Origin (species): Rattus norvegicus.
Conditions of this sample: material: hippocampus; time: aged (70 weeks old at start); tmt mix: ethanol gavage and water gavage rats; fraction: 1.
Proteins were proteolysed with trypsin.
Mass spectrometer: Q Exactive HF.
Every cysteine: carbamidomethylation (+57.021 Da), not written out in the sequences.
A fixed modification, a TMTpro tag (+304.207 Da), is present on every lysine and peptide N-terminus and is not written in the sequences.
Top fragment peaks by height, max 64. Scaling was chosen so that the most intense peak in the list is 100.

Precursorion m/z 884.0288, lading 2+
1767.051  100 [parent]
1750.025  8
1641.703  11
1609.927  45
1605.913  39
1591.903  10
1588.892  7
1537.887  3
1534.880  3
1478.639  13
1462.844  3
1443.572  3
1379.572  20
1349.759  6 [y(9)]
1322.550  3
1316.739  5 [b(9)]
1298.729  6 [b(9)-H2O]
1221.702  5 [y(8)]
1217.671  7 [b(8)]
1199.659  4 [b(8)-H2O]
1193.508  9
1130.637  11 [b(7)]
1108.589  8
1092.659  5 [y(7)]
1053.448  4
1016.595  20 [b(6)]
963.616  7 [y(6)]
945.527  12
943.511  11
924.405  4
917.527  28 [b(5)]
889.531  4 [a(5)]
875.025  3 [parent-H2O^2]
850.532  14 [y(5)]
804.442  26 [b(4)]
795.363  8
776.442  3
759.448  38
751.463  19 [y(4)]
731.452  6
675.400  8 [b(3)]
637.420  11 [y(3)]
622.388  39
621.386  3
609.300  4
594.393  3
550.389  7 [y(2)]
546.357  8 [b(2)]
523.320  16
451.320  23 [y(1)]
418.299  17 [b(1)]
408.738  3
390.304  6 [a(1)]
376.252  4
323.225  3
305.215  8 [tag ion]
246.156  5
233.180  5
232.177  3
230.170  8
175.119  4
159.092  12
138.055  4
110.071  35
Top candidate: LQEEIVNSVK (prob. 0.99)
Modified residues: only the fixed ones; Explained intensity: 46%; Backbone bonds with an ion: 9 of 9; Organism: Rattus norvegicus; Measured neutral mass: 1766.043 Da; Order not fixed by the main ion series: none